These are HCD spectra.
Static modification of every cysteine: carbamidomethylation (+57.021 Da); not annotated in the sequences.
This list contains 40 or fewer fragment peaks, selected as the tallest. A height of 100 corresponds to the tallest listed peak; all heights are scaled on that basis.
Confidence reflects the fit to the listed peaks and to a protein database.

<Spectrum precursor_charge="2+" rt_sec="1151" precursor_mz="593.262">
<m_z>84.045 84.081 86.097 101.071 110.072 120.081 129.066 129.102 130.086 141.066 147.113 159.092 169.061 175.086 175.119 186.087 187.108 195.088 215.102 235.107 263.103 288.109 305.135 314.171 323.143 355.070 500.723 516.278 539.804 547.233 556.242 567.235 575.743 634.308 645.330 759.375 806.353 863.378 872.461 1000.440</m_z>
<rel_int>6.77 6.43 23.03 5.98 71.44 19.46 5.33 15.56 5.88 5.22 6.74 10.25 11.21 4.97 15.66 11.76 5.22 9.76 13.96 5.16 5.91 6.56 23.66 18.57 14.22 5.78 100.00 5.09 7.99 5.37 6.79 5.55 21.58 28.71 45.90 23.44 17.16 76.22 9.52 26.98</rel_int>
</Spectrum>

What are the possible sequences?
GQHGGDWSWR
Probability correct: 0.99

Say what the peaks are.
175.119 (y1), 634.308 (y4), 806.353 (y6), 863.378 (y7), 1000.440 (y8), 500.723 (y8^2+), 186.087 (b2), 323.143 (b3), 556.242 (y9-17^2+), 169.061 (b2-17), 305.135 (b3-18), 195.088 (HG internal), 84.045 (immonium Q-17), 101.071 (immonium Q), 110.072 (immonium H), 159.092 (immonium W)

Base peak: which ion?
The peak at m/z 500.723 belongs to y8^2+, i.e. the last 8 residues (HGGDWSWR), charge 2+.